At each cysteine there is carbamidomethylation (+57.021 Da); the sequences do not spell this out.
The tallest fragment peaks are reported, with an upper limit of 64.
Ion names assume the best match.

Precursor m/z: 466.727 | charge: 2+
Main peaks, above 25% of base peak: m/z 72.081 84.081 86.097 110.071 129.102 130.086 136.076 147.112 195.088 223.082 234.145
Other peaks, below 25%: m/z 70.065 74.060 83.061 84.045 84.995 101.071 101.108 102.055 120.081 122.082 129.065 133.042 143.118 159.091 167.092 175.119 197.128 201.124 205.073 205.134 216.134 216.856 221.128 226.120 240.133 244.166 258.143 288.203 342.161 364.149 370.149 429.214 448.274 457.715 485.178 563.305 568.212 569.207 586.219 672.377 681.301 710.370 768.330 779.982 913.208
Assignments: 74.06 [immonium T]; 84.08 [immonium K-NH3]; 86.10 [immonium L/I]; 101.11 [immonium K]; 110.07 [immonium H]; 120.08 [immonium F]; 129.10 [y1-H2O]; 130.09 [y1-NH3]; 147.11 [y1]; 195.09 [a2]; 201.12 [int(LS)]; 205.07 [b2-H2O]; 216.13 [y2-H2O]; 223.08 [b2]; 234.15 [y2]; 342.16 [a3]; 364.15 [int(FDT)]; 370.15 [b3]; 448.27 [y4]; 457.72 [precursor-H2O++]; 485.18 [b4]; 563.31 [y5]; 568.21 [b5-H2O]; 586.22 [b5]; 681.30 [b6-H2O]; 710.37 [y6]; 768.33 [b7-H2O]
ID: [Formyl]-GHFDTLSK
Confidence: fairly high
Elemental formula: C41H61N11O14
Share of listed intensity explained: 74%
Bond coverage: 6 of 7
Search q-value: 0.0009
Source protein: Protein S100-A12 (S100A12, P80511)
Precursor neutral mass: 931.439 Da
Residues the ladder does not order: G1-H2

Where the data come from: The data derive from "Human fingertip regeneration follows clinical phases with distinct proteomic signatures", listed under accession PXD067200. The sample originates from Homo sapiens. Recorded for this sample: material: wound fluid; clinical group: fingertip amputation wound; treatment: silicone finger cap. Digestion was done with trypsin. The peptides were measured on Q Exactive HF.